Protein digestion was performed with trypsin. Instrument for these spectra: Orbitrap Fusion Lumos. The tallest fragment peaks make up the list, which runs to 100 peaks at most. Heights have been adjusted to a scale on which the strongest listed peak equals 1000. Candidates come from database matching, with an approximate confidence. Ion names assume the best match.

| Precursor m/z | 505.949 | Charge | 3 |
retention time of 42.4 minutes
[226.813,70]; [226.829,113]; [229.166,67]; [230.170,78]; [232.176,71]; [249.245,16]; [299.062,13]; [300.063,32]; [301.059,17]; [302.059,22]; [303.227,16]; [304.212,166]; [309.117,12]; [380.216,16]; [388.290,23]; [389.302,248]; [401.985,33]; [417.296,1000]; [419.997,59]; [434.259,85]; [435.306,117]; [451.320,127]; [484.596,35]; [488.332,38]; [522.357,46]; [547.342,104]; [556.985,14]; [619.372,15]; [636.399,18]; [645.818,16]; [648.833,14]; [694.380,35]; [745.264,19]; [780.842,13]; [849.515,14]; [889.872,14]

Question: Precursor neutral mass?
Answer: Computed: 1514.825 Da. Method: (m/z − 1.00728) × 3.

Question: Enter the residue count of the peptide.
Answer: 8 residues long.

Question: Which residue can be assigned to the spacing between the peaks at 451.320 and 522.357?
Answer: Subtraction gives 71.037, which matches the residue mass of alanine (A) (71.037).

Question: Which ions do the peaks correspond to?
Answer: 451.320 = y1 +K(tmtpro), 522.357 = y2 +A, 636.399 = y3 +N, 434.259 = b1 +(tmtpro)-E, 547.342 = b2 +L, 694.380 = b3 +M(ox), 619.372 = y3-NH3

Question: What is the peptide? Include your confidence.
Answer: (tmtpro)-ELM(ox)EGNAK(tmtpro) (prob. 99%)

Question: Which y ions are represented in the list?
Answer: y1, y2 and y3.

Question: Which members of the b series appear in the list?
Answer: b1, b2 and b3.